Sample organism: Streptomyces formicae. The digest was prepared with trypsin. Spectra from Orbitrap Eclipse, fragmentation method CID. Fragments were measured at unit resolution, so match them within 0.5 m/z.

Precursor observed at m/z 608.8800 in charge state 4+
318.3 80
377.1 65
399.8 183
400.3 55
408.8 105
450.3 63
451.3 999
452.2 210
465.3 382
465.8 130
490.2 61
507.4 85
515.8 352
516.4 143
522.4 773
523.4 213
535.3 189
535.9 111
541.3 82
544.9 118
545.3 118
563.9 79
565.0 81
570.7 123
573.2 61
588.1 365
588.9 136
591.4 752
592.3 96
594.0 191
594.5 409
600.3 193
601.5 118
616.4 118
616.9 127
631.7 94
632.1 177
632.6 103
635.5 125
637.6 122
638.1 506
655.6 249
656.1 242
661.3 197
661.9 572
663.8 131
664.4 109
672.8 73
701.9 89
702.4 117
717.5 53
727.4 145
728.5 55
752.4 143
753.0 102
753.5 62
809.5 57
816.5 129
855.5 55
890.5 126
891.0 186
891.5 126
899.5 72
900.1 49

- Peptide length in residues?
  18 residues.

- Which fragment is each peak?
  m/z 451.3: y1+
m/z 522.4: y2+
m/z 523.4: y2+ iso1
m/z 452.2: y1+ iso1
m/z 752.4: y12++
m/z 816.5: b5+
m/z 635.5: y3+
m/z 616.4: b3+ or b9++
m/z 701.9: y11++
m/z 318.3: y3++
m/z 672.8: b10++
m/z 899.5: b15++
m/z 717.5: b4+

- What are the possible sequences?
  1. [TMTpro]-TPLTVITNSLPAITALAK[TMTpro] (99%)

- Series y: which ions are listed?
  y1, y2, y3, y11 and y12.

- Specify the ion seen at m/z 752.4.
  Identity of m/z 752.4: y12++ - the last 12 residues (TNSLPAITALAK), charge 2+.